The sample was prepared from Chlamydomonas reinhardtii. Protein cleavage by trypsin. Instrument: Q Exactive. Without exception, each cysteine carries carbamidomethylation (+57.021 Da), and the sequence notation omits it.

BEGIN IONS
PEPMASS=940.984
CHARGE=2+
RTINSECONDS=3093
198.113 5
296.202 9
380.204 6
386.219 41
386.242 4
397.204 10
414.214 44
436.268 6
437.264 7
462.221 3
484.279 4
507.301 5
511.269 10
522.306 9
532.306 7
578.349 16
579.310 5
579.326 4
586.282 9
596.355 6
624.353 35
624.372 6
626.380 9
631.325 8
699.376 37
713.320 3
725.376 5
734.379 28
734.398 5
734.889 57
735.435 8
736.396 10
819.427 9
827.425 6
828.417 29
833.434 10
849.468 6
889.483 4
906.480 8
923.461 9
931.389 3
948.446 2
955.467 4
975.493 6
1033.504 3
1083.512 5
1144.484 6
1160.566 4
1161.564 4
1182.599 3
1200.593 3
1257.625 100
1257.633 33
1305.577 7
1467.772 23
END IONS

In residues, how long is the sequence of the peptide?
The peptide is 17 residues long.

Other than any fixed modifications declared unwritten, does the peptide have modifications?
No, none.

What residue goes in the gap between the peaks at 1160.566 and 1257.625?
Difference 97.059, in line with proline (P) (residue mass 97.053).

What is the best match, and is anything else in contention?
GLGWPLPQGFEPANLER
Probability correct: 99%

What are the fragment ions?
a4 386.219
b4 414.214
b5 511.269
a6 596.355
b6 624.353
y6 699.376
y13-H2O²⁺ 725.376
y13²⁺ 734.379
y14²⁺ 827.425
y7 828.417
b8 849.468
b9 906.480
y8 975.493
y10 1160.566
y10 isotope 1161.564
b11 1182.599
y11 1257.625
y13 1467.772

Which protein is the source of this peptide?
Uncharacterized protein (CHLRE_09g405200v5, A8J810), residues 160 to 176.

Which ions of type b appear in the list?
b4, b5, b6, b8, b9 and b11.

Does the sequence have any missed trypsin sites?
No missed sites.

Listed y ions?
y6, y7, y8, y10, y11, y13 and y14.